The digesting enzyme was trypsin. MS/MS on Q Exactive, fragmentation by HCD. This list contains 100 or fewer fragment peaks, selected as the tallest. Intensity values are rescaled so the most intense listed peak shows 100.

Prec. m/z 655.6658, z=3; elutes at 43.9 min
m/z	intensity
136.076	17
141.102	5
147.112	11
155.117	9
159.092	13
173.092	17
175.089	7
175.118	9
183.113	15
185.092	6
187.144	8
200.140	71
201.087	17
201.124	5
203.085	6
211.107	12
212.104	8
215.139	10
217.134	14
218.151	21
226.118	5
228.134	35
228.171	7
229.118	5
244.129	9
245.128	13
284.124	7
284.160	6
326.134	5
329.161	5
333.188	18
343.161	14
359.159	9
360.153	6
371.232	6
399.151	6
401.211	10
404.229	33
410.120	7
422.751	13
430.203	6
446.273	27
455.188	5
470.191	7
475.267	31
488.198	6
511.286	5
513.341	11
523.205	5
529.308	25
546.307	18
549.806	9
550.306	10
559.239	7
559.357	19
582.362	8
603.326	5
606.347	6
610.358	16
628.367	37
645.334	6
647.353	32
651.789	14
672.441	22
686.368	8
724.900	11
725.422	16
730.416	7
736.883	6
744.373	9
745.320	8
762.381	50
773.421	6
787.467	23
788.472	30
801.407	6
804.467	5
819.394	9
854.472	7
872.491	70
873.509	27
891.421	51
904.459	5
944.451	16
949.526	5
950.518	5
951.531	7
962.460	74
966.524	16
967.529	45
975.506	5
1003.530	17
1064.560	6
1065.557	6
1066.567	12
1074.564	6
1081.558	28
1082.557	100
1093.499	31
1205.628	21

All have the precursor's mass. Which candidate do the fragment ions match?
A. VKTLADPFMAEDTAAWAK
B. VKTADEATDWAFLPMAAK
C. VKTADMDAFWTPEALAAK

Answer: A (VKTLADPFMAEDTAAWAK). b and y ions matched: 17 for A, 3 for B and 3 for C.

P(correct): 0.99
Fragment annotation:
147.112 y1
159.092 W immonium
200.140 y2-H2O
201.124 y2-NH3
218.151 y2
226.118 int. TAA-H2O
228.171 b2
244.129 int. TAA
284.124 int. ADP
329.161 int. AAW
359.159 int. DTAA
360.153 int. DPF
404.229 y3
475.267 y4
513.341 b5
546.307 y5
610.358 b6-H2O
628.367 b6
647.353 y6
725.422 b7
744.373 y7-H2O
762.381 y7
854.472 b8-H2O
872.491 b8
891.421 y8
944.451 y9-H2O
962.460 y9
1003.530 b9
1074.564 b10
1093.499 y10